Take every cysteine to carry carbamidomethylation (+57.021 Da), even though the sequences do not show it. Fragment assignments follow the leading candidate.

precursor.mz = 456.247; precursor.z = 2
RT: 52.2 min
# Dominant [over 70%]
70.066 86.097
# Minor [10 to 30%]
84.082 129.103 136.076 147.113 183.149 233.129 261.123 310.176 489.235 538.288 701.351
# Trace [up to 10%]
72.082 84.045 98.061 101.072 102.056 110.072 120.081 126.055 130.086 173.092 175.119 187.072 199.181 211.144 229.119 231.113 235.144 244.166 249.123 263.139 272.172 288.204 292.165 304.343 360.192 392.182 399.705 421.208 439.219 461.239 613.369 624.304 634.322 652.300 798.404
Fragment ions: 70.066 (imm. P), 72.082 (imm. V), 84.045 (imm. E-H2O), 84.082 (imm. K-NH3), 86.097 (imm. L/I), 102.056 (imm. E), 129.103 (y1-H2O), 130.086 (y1-NH3), 136.076 (imm. Y), 147.113 (y1), 183.149 (a2), 211.144 (b2), 229.119 (internal VE), 233.129 (internal PY-CO), 235.144 (internal YV-CO), 261.123 (internal PY), 263.139 (internal YV), 292.165 (y2-H2O), 310.176 (y2), 360.192 (internal PYV), 392.182 (internal YVE), 399.705 (y6 2+), 421.208 (y3-H2O), 439.219 (y3), 489.235 (internal PYVE), 538.288 (y4), 652.300 (internal PYVEY), 701.351 (y5), 798.404 (y6)
ID: LPYVEYK (confident, 99%)
Mods: none | Formula: C45H66N8O12 | Intensity explained: 90% | Bond coverage: 6 of 6 | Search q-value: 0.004 | Neutral mass: 910.479 Da | Order not fixed by the main ion series: none

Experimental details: The protein sample was treated with trypsin for digestion. The instrument in this experiment was Q Exactive.